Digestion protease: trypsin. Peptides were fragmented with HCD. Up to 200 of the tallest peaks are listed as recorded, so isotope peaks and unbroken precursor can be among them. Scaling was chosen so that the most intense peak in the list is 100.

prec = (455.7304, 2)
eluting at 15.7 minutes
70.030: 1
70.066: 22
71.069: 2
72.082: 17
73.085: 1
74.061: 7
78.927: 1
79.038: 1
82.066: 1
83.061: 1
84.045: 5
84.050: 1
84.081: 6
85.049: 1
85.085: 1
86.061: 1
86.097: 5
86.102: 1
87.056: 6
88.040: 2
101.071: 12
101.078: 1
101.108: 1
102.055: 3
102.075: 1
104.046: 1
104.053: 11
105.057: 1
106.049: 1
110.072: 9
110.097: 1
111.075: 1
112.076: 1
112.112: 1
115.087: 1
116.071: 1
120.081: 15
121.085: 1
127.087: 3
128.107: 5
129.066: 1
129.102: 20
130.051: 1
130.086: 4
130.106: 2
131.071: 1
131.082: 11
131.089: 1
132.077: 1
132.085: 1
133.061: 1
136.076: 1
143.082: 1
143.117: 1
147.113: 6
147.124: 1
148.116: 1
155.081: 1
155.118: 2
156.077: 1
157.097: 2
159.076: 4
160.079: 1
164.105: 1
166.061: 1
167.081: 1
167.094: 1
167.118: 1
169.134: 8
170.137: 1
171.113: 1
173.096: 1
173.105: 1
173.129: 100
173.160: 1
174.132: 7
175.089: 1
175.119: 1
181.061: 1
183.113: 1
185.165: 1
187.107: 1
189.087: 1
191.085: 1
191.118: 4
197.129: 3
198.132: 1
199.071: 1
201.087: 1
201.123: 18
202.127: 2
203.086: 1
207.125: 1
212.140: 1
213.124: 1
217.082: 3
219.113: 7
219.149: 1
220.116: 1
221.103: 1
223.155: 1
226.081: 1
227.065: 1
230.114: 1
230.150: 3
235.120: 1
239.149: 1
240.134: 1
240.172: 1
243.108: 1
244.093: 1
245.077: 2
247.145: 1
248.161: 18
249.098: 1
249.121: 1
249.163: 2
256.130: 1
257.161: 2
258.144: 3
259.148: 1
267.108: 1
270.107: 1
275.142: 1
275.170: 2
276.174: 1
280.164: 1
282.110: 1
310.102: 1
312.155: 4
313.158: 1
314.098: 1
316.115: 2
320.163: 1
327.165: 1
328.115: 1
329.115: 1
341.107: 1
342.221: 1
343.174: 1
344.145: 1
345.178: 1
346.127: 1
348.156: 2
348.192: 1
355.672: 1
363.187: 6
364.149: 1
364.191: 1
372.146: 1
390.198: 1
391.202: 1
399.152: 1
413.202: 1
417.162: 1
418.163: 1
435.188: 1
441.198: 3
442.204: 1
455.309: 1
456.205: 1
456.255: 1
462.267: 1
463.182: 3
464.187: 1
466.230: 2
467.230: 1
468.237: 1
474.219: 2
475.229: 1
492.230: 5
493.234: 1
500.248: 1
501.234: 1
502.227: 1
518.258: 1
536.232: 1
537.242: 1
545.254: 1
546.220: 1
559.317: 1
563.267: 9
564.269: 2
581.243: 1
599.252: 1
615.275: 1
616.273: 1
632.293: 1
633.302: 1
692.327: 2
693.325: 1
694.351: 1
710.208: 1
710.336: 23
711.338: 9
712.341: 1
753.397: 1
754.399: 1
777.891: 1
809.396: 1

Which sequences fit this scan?
TVFAEDTK (confidence 99%)

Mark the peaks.
72.082 imm V; 73.085 imm V iso1; 74.061 a1; 84.045 imm E-H2O; 84.081 imm K-NH3; 85.049 imm E-H2O iso1; 85.085 imm K-NH3 iso1; 88.040 imm D; 101.108 imm K; 102.055 imm E; 120.081 imm F; 121.085 imm F iso1; 129.102 y1-H2O; 130.086 y1-NH3; 130.106 y1-H2O iso1; 147.113 y1; 148.116 y1 iso1; 173.129 a2; 174.132 a2 iso1; 183.113 b2-H2O; 189.087 int. DT-CO; 191.118 int. FA-CO; 199.071 int. DT-H2O; 201.087 int. AE; 201.123 b2; 202.127 b2 iso1; 217.082 int. DT; 219.113 int. FA; 219.149 int. VF-CO; 220.116 int. FA iso1; 227.065 int. ED-H2O; 230.150 y2-H2O; 245.077 int. ED; 247.145 int. VF; 248.161 y2; 249.163 y2 iso1; 316.115 int. AED; 328.115 int. EDT-H2O; 329.115 int. EDT-H2O iso1; 345.178 y3-H2O; 346.127 int. EDT; 348.156 int. FAE; 348.192 b3; 355.672 y6²⁺; 363.187 y3; 364.191 y3 iso1; 417.162 int. AEDT; 418.163 int. AEDT iso1; 463.182 int. FAED; 464.187 int. FAED iso1; 474.219 y4-H2O; 492.230 y4; 493.234 y4 iso1; 545.254 y5-H2O; 563.267 y5; 564.269 y5 iso1; 692.327 y6-H2O; 693.325 y6-H2O iso1; 710.336 y6; 711.338 y6 iso1; 712.341 y6 iso2

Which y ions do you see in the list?
y1, y2, y3, y4, y5 and y6.

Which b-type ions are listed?
b2 and b3.

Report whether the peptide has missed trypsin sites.
No, none.